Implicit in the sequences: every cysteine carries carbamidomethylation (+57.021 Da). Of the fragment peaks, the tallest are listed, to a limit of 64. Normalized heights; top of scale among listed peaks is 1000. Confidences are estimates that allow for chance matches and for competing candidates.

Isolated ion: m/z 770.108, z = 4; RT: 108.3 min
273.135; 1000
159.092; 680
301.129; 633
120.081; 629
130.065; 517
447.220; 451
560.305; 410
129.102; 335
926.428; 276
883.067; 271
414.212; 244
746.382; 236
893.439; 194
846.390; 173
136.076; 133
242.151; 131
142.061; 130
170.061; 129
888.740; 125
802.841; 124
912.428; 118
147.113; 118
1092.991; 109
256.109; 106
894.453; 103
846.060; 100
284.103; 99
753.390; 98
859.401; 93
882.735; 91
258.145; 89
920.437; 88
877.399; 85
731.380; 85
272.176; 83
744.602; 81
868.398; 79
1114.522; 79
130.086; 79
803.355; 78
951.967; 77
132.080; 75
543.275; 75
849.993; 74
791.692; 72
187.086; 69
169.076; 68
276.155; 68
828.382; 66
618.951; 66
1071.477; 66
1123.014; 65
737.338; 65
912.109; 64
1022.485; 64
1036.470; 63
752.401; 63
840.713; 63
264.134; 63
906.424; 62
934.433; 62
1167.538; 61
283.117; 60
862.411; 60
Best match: NWIQYKEGFGHLSPTGTTEFWLGNEK, carrying a calcium ion in place of two protons (+37.947 Da) at an undetermined site, probability 90%
Protein match: Fibrinogen gamma chain (FGG, P02679) | Position in protein: 233-258 | Measured neutral mass: 3076.403 Da
Interpreted peaks:
ion	m/z
y1 +K	147.113
y2 +E	276.155
y4 +GN	447.220
y5 +L	560.305
y6 +W	746.382
y7 +F	893.439
y14^2	802.841
y15^2 +L	859.401
y16^3 +H	618.951
y20^2	1123.014
y21^3 +K	791.692
y22^3 +Y	846.060
y23^3 +Q	888.740
y24^3 +I	926.428
b2 +NW	301.129
b3 +I	414.212
b19^2	1092.991
y1-H2O	129.102
y1-NH3	130.086
y2-H2O	258.145
y3-NH3^2	187.086
y5-NH3	543.275
b2-H2O	283.117
b2-NH3	284.103
a2	273.135
int(IQ)	242.151
imm. F	120.081
imm. Y	136.076
imm. W	159.092
y22^3+i	846.390

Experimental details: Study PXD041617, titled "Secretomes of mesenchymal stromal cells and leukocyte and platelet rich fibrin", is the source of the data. The material is from Homo sapiens. Experimental condition: material: L-PRF conditioned medium; extract: conditioned medium, 3 kDa ultrafiltration. Proteins were subjected to digestion with trypsin. Peptides were fragmented with HCD and the spectra were recorded on LTQ Orbitrap Elite.